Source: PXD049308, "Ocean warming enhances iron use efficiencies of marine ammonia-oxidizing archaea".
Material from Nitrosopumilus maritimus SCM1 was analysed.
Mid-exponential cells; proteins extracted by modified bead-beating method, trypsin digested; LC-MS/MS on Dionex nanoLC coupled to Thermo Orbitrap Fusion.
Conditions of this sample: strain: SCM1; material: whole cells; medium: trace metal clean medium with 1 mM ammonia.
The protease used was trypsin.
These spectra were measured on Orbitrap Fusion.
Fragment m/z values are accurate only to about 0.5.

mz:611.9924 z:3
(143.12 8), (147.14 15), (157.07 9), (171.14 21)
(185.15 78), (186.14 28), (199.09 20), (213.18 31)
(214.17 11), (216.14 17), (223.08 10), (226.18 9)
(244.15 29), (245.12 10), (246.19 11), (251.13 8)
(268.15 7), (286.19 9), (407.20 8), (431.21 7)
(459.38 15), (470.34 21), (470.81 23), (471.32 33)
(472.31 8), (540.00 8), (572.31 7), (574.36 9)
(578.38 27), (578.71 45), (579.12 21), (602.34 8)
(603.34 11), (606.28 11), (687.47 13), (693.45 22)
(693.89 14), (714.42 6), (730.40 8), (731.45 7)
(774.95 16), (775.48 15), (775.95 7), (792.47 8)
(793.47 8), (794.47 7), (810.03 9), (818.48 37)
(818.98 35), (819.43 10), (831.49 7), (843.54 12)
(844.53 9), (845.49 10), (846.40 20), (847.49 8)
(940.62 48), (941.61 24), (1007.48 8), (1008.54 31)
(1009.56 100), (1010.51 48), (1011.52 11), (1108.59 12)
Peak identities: 147.14 y1 +K | 246.19 y2 +V | 459.38 y4 +VN | 687.47 y6 +ID | 843.54 y8 +GV | 940.62 y9 +P | 470.81 y9 2+ | 693.45 y13 2+ | 774.95 y14 2+ +Y | 818.48 y15 2+ +S | 199.09 b2 +TP | 286.19 b3 +S | 268.15 b3-H2O | 431.21 b4-H2O | 171.14 a2 | 574.36 y5 or b11 2+ | 578.38 y11 2+ or y16 3+ | 606.28 p-H2O 3+ | 941.61 y9 13C
Leading candidate: TPSYTESKPGVIDVNVK
Match confidence: 99%
Calculated mass: 1832.9520 Da
Mass error: +1.8 ppm
Share of listed intensity explained: 30%
Cleavages seen: 9 of 16
Neutral mass: 1832.955 Da